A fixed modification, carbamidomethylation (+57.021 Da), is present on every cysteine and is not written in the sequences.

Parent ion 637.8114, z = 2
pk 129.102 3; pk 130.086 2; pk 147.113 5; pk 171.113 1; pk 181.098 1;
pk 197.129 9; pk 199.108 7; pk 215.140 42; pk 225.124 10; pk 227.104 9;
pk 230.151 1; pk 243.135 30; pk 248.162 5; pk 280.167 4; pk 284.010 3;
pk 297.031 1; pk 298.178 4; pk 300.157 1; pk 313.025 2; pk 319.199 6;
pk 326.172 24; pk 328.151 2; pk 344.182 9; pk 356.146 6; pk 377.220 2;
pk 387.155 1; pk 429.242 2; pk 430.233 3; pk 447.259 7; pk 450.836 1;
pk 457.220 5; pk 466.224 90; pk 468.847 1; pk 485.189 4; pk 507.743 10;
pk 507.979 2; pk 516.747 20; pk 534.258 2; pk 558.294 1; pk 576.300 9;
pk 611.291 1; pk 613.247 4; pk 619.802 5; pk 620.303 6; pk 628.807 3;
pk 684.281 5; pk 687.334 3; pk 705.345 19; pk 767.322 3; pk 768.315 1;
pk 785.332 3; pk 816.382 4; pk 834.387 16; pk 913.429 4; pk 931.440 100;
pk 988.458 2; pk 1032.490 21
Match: ELTPEEEQATK [99%]
Modified residues: none
Theoretical neutral mass: 1273.6038 Da
Share of listed intensity explained: 89%
Cleavages seen: 9 of 10
Protein: Tyrosine-protein phosphatase non-receptor type 9 (PTPN9, P43378)
Residues whose order the peaks leave open: E1-L2
Peaks accounted for: 129.102 = y_1-H2O, 130.086 = y_1-NH3, 147.113 = y_1, 171.113 = internal TP-CO, 181.098 = internal TP-H2O, 199.108 = internal TP, 215.140 = a_2, 225.124 = b_2-H2O, 227.104 = internal PE, 230.151 = y_2-H2O, 243.135 = b_2, 248.162 = y_2, 319.199 = y_3, 326.172 = b_3-H2O, 328.151 = internal TPE, 344.182 = b_3, 356.146 = internal PEE, 387.155 = internal EEQ, 430.233 = y_4-NH3, 447.259 = y_4, 457.220 = y_8-H2O 2+, 466.224 = y_8 2+, 485.189 = internal PEEE, 507.743 = y_9-H2O 2+, 516.747 = y_9 2+, 558.294 = y_5-H2O, 576.300 = y_5, 613.247 = internal PEEEQ, 628.807 = prec-H2O 2+, 687.334 = y_6-H2O, 705.345 = y_6, 816.382 = y_7-H2O, 834.387 = y_7, 913.429 = y_8-H2O, 931.440 = y_8, 1032.490 = y_9

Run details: Sample organism: Homo sapiens. The technique used to fragment the peptides was HCD.